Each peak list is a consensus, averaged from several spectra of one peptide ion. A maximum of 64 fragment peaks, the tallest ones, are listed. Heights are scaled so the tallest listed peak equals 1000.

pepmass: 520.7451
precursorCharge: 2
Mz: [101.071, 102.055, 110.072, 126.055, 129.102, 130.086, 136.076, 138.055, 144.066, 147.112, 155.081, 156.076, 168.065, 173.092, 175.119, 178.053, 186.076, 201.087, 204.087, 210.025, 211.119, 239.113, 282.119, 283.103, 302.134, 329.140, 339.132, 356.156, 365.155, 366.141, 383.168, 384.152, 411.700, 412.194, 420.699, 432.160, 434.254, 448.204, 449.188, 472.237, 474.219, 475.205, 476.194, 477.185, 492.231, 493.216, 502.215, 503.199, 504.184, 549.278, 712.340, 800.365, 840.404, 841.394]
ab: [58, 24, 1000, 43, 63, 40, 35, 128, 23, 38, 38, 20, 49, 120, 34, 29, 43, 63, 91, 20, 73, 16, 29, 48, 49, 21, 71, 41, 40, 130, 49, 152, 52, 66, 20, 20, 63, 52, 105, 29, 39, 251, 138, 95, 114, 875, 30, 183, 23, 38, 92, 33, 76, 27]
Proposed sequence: AEQYDMRK
Estimated probability: 90%
Elemental formula: C43H69N13O15S | Calculated mass: 1039.4757 Da | Explained intensity: 18% | Residues the ladder does not order: A1-E2, M6-R7
Peak annotations:
147.112	y1
434.254	y3
549.278	y4
712.340	y5
840.404	y6
420.699	y6²⁺
201.087	b2
329.140	b3
129.102	y1-H2O
130.086	y1-NH3
411.700	y6-H2O²⁺
412.194	y6-NH3²⁺
173.092	a2
101.071	Imm-Q
102.055	Imm-E
136.076	Imm-Y
841.394	y6 isotope

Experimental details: Sample origin: Escherichia coli. MS/MS fragmentation: HCD.